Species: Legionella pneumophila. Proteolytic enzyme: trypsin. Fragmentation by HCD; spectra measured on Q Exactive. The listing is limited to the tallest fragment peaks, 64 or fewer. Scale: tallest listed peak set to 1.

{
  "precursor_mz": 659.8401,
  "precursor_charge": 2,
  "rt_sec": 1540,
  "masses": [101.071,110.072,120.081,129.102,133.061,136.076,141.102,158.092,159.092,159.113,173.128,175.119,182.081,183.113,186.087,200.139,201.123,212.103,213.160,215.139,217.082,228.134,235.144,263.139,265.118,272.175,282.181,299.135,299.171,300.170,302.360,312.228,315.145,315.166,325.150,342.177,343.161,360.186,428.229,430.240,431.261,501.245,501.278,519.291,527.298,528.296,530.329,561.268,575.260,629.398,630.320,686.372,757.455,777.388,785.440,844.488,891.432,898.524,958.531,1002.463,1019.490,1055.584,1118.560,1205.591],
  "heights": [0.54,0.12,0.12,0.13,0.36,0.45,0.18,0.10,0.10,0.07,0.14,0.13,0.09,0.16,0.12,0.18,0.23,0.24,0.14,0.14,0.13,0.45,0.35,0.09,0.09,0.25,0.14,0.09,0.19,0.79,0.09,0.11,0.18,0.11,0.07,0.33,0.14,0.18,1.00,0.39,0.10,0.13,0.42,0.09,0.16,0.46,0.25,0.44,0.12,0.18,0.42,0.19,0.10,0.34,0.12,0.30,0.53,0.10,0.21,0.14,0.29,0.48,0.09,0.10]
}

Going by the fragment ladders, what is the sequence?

For the precursor at m/z 659.8401 in charge state 2+, the neutral mass is 1317.666 Da.

The y ladder begins at 19.018 (water plus a proton) and is read from the C-terminus:
y1 175.119: +156.101 = R
y ion 430.240: +255.121 = an unassigned stretch
y ion 501.278: +71.038 = A
y ion 630.320: +129.042 = E
y ion 777.388: +147.068 = F
y ion 891.432: +114.044 = N
y ion 1019.490: +128.058 = Q
y ion 1118.560: +99.070 = V
y ion 1205.591: +87.031 = S
The last y ion falls 113.08 short of MH+, which corresponds to L/I

Sequence with mass gaps: LSVQNFEA<gap 255.121>R. I and L are not distinguished.

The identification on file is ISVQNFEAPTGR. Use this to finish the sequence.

255.121: PTG, 255.122 by calculation
Its calculated mass is 1317.668 Da, and the precursor gives 1317.666.

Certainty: confident
Ions assigned:
101.071,imm Q
120.081,imm F
158.092,y1-NH3
173.128,a2
175.119,y1
183.113,b2-H2O
201.123,b2
282.181,b3-H2O
315.166,internal-SVQ
342.177,internal-VQN
430.240,y4
501.245,y9-H2O 2+
501.278,y5
630.320,y6
777.388,y7
891.432,y8
1002.463,y9-NH3
1019.490,y9
1118.560,y10
1205.591,y11